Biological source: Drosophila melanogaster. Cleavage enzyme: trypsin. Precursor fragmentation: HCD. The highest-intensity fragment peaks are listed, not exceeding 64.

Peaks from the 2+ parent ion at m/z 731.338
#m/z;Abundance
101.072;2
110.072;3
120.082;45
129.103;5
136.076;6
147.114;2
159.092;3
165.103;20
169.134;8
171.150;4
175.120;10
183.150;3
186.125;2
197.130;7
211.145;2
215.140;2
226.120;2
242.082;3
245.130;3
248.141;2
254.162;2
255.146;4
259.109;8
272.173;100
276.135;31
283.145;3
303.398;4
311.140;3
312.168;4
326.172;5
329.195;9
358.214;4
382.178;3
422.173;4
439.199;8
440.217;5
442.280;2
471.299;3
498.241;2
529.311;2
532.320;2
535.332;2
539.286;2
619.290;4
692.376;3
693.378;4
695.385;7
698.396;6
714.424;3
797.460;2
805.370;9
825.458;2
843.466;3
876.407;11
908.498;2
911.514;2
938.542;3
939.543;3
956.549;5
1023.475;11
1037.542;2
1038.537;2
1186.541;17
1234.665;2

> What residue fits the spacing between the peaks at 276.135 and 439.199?
Observed 163.064, residue mass 163.063, matched to tyrosine (Y).

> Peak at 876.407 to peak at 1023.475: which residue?
The two peaks differ by 147.068; this matches phenylalanine (F), residue mass 147.068.

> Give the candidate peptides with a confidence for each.
1. FQYFAWMTDPR	0.99

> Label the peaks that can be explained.
| m/z | ion |
|---|---|
| 101.072 | imm(Q) |
| 120.082 | imm(F) |
| 136.076 | imm(Y) |
| 159.092 | imm(W) |
| 175.120 | y1 |
| 248.141 | a2 |
| 254.162 | y2-H2O |
| 255.146 | y2-NH3 |
| 259.109 | b2-NH3 |
| 272.173 | y2 |
| 276.135 | b2 |
| 283.145 | internal YF-CO |
| 311.140 | internal YF |
| 382.178 | internal YFA |
| 422.173 | b3-NH3 |
| 439.199 | b3 |
| 619.290 | y5 |
| 805.370 | y6 |
| 876.407 | y7 |
| 1023.475 | y8 |
| 1186.541 | y9 |

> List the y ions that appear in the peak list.
y1, y2, y5, y6, y7, y8 and y9.